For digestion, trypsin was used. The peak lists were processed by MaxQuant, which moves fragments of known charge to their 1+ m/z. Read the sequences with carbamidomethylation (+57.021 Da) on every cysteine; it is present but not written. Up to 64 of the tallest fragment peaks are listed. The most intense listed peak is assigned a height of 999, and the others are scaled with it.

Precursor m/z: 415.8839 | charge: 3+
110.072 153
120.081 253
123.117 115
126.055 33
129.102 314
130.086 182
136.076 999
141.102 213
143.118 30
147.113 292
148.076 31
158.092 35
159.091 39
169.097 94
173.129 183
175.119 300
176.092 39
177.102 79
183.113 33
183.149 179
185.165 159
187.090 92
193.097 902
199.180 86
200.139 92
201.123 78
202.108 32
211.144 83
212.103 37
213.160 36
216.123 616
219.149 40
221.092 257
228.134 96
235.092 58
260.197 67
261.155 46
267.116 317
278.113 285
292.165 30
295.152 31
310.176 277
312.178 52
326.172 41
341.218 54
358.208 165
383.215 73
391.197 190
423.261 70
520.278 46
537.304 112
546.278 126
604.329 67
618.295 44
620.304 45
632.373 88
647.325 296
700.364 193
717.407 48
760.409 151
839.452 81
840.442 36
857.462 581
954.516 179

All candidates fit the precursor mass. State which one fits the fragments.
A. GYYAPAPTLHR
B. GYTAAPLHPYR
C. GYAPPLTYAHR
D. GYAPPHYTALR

Option C.

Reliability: 99%
Ion assignments:
110.072 imm H
136.076 imm Y
141.102 AP-28 internal
158.092 y(1)-17
169.097 AP internal
175.119 y(1)
183.149 PL-28 internal
193.097 a(2)
211.144 PL internal
221.092 b(2)
295.152 y(2)-17
312.178 y(2)
383.215 y(3)
546.278 y(4)
647.325 y(5)
700.364 b(7)
760.409 y(6)
839.452 y(7)-18
840.442 y(7)-17
857.462 y(7)
954.516 y(8)